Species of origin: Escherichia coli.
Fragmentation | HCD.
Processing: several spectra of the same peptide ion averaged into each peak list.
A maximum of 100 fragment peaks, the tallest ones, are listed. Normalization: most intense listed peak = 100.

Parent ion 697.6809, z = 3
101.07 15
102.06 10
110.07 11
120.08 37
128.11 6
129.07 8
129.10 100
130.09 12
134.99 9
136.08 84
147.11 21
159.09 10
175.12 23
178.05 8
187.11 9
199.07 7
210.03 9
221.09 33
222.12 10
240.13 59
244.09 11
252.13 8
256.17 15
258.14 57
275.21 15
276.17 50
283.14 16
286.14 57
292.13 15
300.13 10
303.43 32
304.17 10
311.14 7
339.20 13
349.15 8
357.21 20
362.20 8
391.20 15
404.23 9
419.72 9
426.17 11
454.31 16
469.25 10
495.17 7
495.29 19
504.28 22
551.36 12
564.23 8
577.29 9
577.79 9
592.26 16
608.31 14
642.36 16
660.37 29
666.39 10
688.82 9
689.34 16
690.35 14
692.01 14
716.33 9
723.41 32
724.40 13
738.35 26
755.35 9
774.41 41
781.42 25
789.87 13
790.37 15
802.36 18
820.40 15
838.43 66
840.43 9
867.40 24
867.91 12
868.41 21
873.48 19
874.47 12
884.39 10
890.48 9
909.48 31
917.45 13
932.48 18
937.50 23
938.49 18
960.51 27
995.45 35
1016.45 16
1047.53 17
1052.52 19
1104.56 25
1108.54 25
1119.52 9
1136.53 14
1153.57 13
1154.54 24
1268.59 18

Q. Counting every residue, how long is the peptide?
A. Number of residues: 18.

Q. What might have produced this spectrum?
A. EKVGVFYDTDVDGDYLKK
ID confidence: secure

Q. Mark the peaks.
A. 102.06 [a1+], 120.08 [imm. F], 129.10 [y1-H2O+], 130.09 [y1-NH3+], 136.08 [imm. Y], 147.11 [y1+], 240.13 [b2-H2O+], 256.17 [internal-VGV], 258.14 [b2+], 275.21 [y2+], 283.14 [internal-FY-CO], 304.17 [internal-GVF], 311.14 [internal-FY], 339.20 [b3-H2O+], 357.21 [b3+], 362.20 [y6++], 419.72 [y7++], 426.17 [internal-FYD], 469.25 [y8++], 495.17 [internal-YDTD], 495.29 [b5-H2O+], 551.36 [y4+], 577.29 [y10++], 577.79 [y10++ iso1], 642.36 [b6-H2O+], 660.37 [b6+], 666.39 [y5+], 692.01 [parent-NH3+++], 716.33 [y12++], 723.41 [y6+], 724.40 [y6+ iso1], 789.87 [y13++], 790.37 [y13++ iso1], 838.43 [y7+], 867.91 [y15++], 868.41 [y15++ iso1], 917.45 [y16++], 937.50 [y8+], 938.49 [y8+ iso1], 1052.52 [y9+], 1136.53 [b10-H2O+], 1153.57 [y10+], 1154.54 [b10+], 1268.59 [y11+]

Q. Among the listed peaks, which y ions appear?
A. y1, y2, y4, y5, y6, y7, y8, y9, y10, y11, y12, y13, y15 and y16.

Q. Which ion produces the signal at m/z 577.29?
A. m/z: 577.29 | Ion: y10++ | Description: the last 10 residues (TDVDGDYLKK), charge 2+